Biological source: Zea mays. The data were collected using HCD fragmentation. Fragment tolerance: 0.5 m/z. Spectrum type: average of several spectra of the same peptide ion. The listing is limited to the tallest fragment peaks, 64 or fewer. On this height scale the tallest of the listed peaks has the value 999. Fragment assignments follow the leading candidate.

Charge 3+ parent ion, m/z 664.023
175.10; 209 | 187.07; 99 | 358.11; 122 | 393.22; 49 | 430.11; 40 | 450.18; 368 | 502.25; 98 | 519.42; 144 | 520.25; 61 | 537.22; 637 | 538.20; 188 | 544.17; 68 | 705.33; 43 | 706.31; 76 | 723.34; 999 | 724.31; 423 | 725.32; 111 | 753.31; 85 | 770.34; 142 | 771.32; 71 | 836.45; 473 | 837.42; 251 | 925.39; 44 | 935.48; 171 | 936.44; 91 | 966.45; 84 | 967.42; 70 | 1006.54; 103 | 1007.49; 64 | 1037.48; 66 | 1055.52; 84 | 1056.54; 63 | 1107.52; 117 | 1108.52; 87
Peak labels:
mz,ion
175.10,y1 +R
393.22,y3 +FA
450.18,y4 +G
537.22,y5 +S
723.34,y6 +W
836.45,y7 +L
935.48,y8 +V
1006.54,y9 +A
1107.52,y10 +T
770.34,b6
1055.52,b9 +LTA
705.33,y6-H2O
706.31,y6-NH3
753.31,b6-NH3
966.45,b8-H2O
1037.48,b9-H2O
519.42,b9-H2O++
538.20,y5 isotope
724.31,y6 isotope
771.32,b6 isotope
837.42,y7 isotope
936.44,y8 isotope
1007.49,y9 isotope
1056.54,b9 isotope
1108.52,y10 isotope
Best match: LLNDQWLTAVLWSGFAR, 99%
PTMs: none
Formula: C94H140N24O24
Explained intensity: 88%
Protein: ATP synthase epsilon chain, chloroplastic (atpE, P00835)
Position in protein: 53-69
Species: Zea mays